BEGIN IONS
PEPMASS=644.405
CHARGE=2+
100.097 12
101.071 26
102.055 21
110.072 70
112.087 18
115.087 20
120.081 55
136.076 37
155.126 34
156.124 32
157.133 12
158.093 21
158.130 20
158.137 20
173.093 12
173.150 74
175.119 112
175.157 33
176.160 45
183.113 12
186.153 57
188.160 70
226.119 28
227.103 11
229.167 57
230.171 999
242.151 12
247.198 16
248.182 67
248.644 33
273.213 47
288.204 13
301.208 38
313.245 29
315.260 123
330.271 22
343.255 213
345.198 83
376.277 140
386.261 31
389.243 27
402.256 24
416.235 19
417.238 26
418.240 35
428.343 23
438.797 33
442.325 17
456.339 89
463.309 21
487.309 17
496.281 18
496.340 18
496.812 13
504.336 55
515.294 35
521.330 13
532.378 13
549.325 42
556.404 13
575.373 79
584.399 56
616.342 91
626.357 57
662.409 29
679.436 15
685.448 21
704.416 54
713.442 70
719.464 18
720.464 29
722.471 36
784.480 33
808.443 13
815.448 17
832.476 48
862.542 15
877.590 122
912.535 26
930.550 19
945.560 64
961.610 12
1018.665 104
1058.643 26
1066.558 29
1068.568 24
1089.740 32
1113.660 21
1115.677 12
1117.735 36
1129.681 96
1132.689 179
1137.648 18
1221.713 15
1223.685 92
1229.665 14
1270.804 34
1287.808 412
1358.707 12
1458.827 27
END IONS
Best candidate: [TMT6plex]-LLQEAQK[TMT6plex]
Assignment confidence: 0.80
Alternatives: [TMT6plex]-LIQEAQK[TMT6plex] [0.15]
I/L variants: identical fragment masses.
Annotation, taking the likeliest candidate:
  101.071 imm. Q
  102.055 imm. E
  230.171 cleaved tag
  315.260 a1
  343.255 b1
  376.277 y1
  428.343 a2
  456.339 b2
  487.309 y2-NH3
  504.336 y2
  556.404 a3
  575.373 y3
  584.399 b3
  685.448 a4
  704.416 y4
  713.442 b4
  784.480 b5
  815.448 y5-NH3
  832.476 y5
  912.535 b6
  945.560 y6
  1287.808 precursor

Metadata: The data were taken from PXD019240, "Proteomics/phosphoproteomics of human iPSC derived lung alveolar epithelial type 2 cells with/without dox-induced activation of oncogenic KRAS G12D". Material from Homo sapiens was analysed. Sample details: strain: iPSC line with NKX2-1 GFP and SFTPC tdTomato reporters; material: iPSC-derived alveolar epithelial type 2 cells; genotype: doxycycline-inducible KRAS G12D in AAVS1; extract: whole proteome; tmt mix: doxycycline vs vehicle. Digestion of the proteins employed trypsin. The mass spectrometer used for acquisition was Q Exactive HF-X. Note that fragments of known charge are reported as if singly charged.